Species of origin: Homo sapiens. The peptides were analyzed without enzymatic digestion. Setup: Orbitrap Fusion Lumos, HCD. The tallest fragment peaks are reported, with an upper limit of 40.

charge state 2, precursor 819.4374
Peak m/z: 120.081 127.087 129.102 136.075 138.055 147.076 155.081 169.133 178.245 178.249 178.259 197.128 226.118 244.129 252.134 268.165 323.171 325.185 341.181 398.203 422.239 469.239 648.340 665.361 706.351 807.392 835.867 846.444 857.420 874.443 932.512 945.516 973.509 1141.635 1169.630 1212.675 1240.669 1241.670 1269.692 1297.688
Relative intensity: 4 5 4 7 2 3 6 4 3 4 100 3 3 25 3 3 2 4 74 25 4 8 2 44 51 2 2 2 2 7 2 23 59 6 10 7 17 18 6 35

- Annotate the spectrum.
  147.076 → y1
244.129 → y2
341.181 → y3
398.203 → y4
469.239 → y5
665.361 → y7
932.512 → y10
706.351 → b6
874.443 → b8
973.509 → b9
1169.630 → b11
1240.669 → b12
1297.688 → b13
226.118 → y2-H2O
323.171 → y3-H2O
648.340 → y7-NH3
857.420 → b8-NH3
846.444 → a8
945.516 → a9
1141.635 → a11
1212.675 → a12
1269.692 → a13
127.087 → GP-CO internal
155.081 → GP internal
169.133 → VP-CO internal
197.128 → VP internal
252.134 → GPP internal
268.165 → PAV internal
325.185 → PVAG internal
422.239 → PVAGP internal
120.081 → imm. F
1241.670 → b12 isotope

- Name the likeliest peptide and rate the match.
  SIRSFDPAVPVAGPPQ
Confidence: near certain, 99%

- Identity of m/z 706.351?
  The m/z 706.351 peak is b6, meaning the first 6 residues (SIRSFD), charge 1+.

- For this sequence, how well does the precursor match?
  The calculated m/z equals 819.4359; accordingly, the error equals +1.8 ppm.

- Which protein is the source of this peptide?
  Receptor-type tyrosine-protein phosphatase kappa (PTPRK, Q15262), residues 530 to 545.